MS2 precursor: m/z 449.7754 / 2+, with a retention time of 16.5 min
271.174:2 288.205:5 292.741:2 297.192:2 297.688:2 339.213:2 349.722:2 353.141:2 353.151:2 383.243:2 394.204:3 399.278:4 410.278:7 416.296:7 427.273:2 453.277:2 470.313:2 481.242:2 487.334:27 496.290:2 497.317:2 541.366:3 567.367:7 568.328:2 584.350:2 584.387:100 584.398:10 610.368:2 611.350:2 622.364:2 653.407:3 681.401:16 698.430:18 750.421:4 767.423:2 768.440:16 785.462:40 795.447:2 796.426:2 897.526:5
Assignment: LSNPAKLR, 0.99
Elemental formula: C39H71N13O11 | Mass error: -3.7 ppm | Matched intensity: 78% | Cleavages seen: 6 of 7 | Protein match: Ketol-acid reductoisomerase (NADP(+)) (ilvC, P58256) | Precursor neutral mass: 897.536 Da | Order taken from the database: L7-R8
Labelled peaks: 288.205 is y2, 416.296 is y3, 487.334 is y4, 584.387 is y5, 698.430 is y6, 349.722 is y6++, 785.462 is y7, 611.350 is b6, 271.174 is y2-NH3, 470.313 is y4-NH3, 681.401 is y6-NH3, 768.440 is y7-NH3, 394.204 is b4-H2O, 297.192 is int. PAK, 410.278 is int. PAKL

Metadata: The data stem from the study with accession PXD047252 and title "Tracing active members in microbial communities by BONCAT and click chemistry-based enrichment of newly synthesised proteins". Species listed for the study: Saccharomyces cerevisiae and Escherichia coli str. K-12 substr. W3110. Sample conditions: extract: newly synthesised protein eluate (amino acid-blocked streptavidin beads). Protein cleavage by trypsin. Recorded on Bruker Daltonics timsTOF series.